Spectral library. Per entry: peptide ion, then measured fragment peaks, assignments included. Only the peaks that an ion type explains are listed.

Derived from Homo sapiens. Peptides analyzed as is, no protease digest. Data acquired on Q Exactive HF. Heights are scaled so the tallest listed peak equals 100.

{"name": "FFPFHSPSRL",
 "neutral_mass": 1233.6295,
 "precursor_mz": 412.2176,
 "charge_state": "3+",
 "mzs": [86.097,110.072,112.087,120.081,132.102,217.134,225.098,245.128,257.140,267.149,285.134,339.687,348.693,375.236,382.186,422.227,455.260,470.753,472.287,542.296,559.320,678.367,696.379],
 "intensities": [15,25,1,100,1,11,4,3,2,17,4,7,7,1,3,2,1,2,12,2,14,1,10],
 "annotation": ["immonium L/I","immonium H","immonium R-NH3","immonium F","y1","internal-FP-CO","internal-HS","internal-FP","internal-FH-CO","a2","internal-FH","y6-H2O 2+","y6 2+","y3","b6 2+","y7 2+","y4-NH3","y8 2+","y4","y5-NH3","y5","y6-H2O","y6"]}
Conf.: almost certain

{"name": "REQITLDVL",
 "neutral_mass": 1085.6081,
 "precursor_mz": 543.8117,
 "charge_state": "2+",
 "mzs": [84.044,86.096,88.039,101.071,102.055,112.086,132.101,187.143,197.127,201.122,215.137,229.116,231.169,305.666,314.672,330.162,414.209,499.291,527.291,610.326,628.337,713.421,741.414,856.444,955.509],
 "intensities": [9,100,5,5,6,2,27,3,3,4,6,11,6,4,5,6,3,3,8,5,8,3,3,52,4],
 "annotation": ["immonium E-H2O","immonium L/I","immonium D","immonium Q","immonium E","immonium R-NH3","y1","internal-IT-CO","internal-IT-H2O","internal-LD-CO","internal-IT","internal-LD","y2","b5-H2O 2+","b5 2+","internal-TLD","b3","a4","b4","b5-H2O","b5","a6","b6","b7","b8"]}
Conf.: almost certain